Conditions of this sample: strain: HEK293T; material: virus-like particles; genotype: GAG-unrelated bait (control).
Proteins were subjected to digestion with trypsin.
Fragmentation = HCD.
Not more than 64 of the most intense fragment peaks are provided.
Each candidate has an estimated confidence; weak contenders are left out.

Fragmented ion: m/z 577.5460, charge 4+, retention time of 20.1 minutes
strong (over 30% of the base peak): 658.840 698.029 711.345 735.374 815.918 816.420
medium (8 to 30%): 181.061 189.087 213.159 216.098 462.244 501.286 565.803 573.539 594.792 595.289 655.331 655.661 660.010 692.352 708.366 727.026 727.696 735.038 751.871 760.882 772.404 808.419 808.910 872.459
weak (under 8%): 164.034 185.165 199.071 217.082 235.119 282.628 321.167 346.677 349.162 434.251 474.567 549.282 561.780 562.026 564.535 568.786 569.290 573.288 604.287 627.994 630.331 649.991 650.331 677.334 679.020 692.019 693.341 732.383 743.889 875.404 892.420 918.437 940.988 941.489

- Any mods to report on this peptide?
  Negative.

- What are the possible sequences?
  SQGGPHLSGAVGEEIRPSMNRK [0.99]

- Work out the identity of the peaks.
  199.071,b(2)-NH3
216.098,b(2)
235.119,PH internal
282.628,b(6)^2
349.162,GGPH internal
501.286,y(8)^2
565.803,y(9)^2
573.288,parent-NH3^4
573.539,parent-NH3^4+i
630.331,y(10)^2
650.331,y(11)-NH3^2
658.840,y(11)^2
660.010,y(18)^3
677.334,b(7)
679.020,y(19)^3
698.029,y(20)^3
708.366,y(12)^2
732.383,y(6)
735.374,y(13)-NH3^2
743.889,y(13)^2
772.404,y(14)^2
815.918,y(15)^2
816.420,y(15)^2+i
872.459,y(16)^2
875.404,b(10)-NH3
892.420,b(10)
940.988,y(17)^2
941.489,y(17)^2+i

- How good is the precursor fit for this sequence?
  theoretical_mz=577.5460; error=0.0 ppm.

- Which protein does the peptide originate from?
  GRB2-related adapter protein 2 (GRAP2, O75791), residues 164 to 185.

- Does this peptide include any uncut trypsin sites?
  The number of missed sites is 1: after R21.